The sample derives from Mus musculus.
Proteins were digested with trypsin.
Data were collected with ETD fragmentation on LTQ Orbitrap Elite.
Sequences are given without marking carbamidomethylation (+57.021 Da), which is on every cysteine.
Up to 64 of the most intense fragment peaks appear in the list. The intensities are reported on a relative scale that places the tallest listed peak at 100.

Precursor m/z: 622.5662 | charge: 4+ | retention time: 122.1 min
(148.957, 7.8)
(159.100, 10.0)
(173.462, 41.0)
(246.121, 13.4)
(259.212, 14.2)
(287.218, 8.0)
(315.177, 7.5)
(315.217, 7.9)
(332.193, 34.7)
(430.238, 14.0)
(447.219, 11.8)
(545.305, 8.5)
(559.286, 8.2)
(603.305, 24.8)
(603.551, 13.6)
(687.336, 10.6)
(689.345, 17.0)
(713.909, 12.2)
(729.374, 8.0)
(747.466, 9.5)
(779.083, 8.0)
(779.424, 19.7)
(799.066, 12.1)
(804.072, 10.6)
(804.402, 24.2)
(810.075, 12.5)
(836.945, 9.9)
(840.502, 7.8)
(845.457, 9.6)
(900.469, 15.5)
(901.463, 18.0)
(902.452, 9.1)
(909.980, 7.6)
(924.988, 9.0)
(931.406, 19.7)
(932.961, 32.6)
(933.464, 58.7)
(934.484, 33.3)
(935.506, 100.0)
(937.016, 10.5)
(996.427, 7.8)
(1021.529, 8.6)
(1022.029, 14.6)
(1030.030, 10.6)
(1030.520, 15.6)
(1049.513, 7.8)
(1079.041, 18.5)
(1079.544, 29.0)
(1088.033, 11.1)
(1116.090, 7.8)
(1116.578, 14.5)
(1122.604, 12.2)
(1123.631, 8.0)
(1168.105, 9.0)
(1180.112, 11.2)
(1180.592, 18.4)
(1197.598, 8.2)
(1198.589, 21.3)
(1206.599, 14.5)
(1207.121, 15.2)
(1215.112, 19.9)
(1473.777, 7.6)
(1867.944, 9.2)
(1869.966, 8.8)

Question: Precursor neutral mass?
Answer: The neutral mass is 2486.236 Da, from (m/z − 1.00728) × 4.

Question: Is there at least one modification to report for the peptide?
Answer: No, there is none to report.

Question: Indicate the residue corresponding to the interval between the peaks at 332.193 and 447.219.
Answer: The interval measures 115.026 and matches aspartate (D), residue mass 115.027.

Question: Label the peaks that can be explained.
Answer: 332.193 is c3, 1079.544 is z18^2 13C, 779.424 is c13^2, 931.406 is z8, 1079.041 is z18^2, 901.463 is c15^2, 689.345 is c6, 900.469 is z15^2, 1022.029 is z17^2 13C, 430.238 is z4, 713.909 is c12^2, 447.219 is c4, 687.336 is z6, 836.945 is c14^2, 845.457 is c7, 1021.529 is z17^2, 559.286 is z5, 315.217 is z3

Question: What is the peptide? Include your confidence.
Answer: LSNDEIRQAILRMDEQEDLAK
Confidence: confident

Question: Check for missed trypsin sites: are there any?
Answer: Yes, 2: after R7 and R12.

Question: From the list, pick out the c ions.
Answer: c3, c4, c6, c7, c12, c13, c14 and c15.

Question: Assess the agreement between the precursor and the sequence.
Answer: The theoretical value, m/z 622.5682, yields a relative error of -3.1 ppm.

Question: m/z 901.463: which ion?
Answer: m/z 901.463 is identified as c15^2, representing the first 15 residues (LSNDEIRQAILRMDE), charge 2+.